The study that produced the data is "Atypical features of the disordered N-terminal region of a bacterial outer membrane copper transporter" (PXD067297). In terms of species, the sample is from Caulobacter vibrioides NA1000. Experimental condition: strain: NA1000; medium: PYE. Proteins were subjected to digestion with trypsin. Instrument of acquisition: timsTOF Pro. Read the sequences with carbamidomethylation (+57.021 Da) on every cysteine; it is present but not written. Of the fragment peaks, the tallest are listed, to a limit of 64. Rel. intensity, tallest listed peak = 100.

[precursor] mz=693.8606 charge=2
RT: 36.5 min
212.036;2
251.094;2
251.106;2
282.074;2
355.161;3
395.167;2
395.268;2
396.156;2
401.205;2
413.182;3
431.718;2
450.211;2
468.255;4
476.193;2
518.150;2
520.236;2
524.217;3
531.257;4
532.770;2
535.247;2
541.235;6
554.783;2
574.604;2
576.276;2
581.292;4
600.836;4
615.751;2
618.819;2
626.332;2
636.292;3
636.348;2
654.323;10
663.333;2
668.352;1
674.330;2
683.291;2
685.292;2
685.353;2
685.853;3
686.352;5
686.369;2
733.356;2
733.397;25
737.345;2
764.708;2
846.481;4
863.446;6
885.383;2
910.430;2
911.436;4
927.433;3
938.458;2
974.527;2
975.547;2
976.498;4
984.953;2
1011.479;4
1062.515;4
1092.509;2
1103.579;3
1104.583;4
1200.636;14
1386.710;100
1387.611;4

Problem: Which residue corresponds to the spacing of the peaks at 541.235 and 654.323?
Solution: The spacing comes out at 113.088. That corresponds to leucine or isoleucine (L/I), residue mass 113.084.

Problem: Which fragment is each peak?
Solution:
  636.348 y6
  733.397 y7 +P
  846.481 y8 +L
  974.527 y9 +Q
  1103.579 y10 +E
  1200.636 y11 +P
  413.182 b3 +WPE
  541.235 b4 +Q
  654.323 b5 +L
  395.167 b3-H2O
  524.217 b4-NH3
  733.356 b6-H2O
  626.332 a5
  685.353 parent-NH3++
  1386.710 parent
  355.161 PEQ internal
  685.853 parent-NH3++ isotope
  1104.583 y10 isotope

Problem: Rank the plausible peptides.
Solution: WPEQLPAGAVYR
Probability correct: 99%

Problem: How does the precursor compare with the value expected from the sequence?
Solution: m/z calculated: 693.8619. Resulting error: -1.8 ppm.

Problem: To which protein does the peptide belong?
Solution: Arylsulfatase family protein (CCNA_01230, A0A0H3C7G1), residues 396 to 407.

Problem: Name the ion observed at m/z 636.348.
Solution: The signal at m/z 636.348 is annotated y6: the last 6 residues (AGAVYR), charge 1+.